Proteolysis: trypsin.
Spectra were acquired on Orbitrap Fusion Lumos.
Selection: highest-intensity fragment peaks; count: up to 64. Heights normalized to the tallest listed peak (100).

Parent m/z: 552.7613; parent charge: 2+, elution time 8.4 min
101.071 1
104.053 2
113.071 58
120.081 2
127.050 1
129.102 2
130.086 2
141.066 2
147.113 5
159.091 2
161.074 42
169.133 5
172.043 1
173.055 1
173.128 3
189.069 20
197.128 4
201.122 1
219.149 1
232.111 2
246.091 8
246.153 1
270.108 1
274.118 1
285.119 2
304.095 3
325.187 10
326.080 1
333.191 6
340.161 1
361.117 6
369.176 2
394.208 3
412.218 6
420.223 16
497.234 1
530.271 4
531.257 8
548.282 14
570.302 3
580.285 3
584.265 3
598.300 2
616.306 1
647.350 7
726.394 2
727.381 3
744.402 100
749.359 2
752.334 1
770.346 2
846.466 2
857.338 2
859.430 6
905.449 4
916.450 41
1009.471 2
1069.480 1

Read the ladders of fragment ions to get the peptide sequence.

The neutral mass of the precursor (m/z 552.7613, 2+) is 1103.508 Da.

For the y series, read from the C-terminus and start from water plus a proton (19.018):
y1 147.113: +128.095 = K
y2 333.191: +186.078 = W
y3 420.223: +87.032 = S
y4 548.282: +128.059 = Q
y5 647.350: +99.068 = V
y6 744.402: +97.052 = P
y7 859.430: +115.028 = D
y8 916.450: +57.020 = G
From: last y ion; to: whole peptide (MH+); difference: 188.07 = a gap that may be G + M, or S + T (this step gives no order)

b ladder as read from the N-terminus, with a proton (1.007) as the base:
b2 189.069: +188.062 = a gap that may be G + M, or S + T (this step gives no order)
b3 246.091: +57.022 = G
b4 361.117: +115.026 = D

Sequence with mass gaps: <gap 188.062>GDPVQSWK.

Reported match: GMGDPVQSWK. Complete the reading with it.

188.062 Da is GM, whose residues add up to 188.062.
Peptide mass: 1103.507 Da (calculated).

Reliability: almost certain, 99%
Marked peaks: 101.07 = Q immonium; 104.05 = M immonium; 129.10 = y1-H2O; 130.09 = y1-NH3; 147.11 = y1; 159.09 = W immonium; 161.07 = a2; 169.13 = PV-CO internal; 173.06 = GD internal; 189.07 = b2; 197.13 = PV internal; 246.09 = b3; 270.11 = GDP internal; 274.12 = SW internal; 304.10 = MGD internal; 325.19 = PVQ internal; 333.19 = y2; 361.12 = b4; 369.18 = GDPV internal; 412.22 = PVQS internal; 420.22 = y3; 530.27 = y4-H2O; 531.26 = y4-NH3; 548.28 = y4; 598.30 = PVQSW internal; 647.35 = y5; 726.39 = y6-H2O; 727.38 = y6-NH3; 744.40 = y6; 859.43 = y7; 916.45 = y8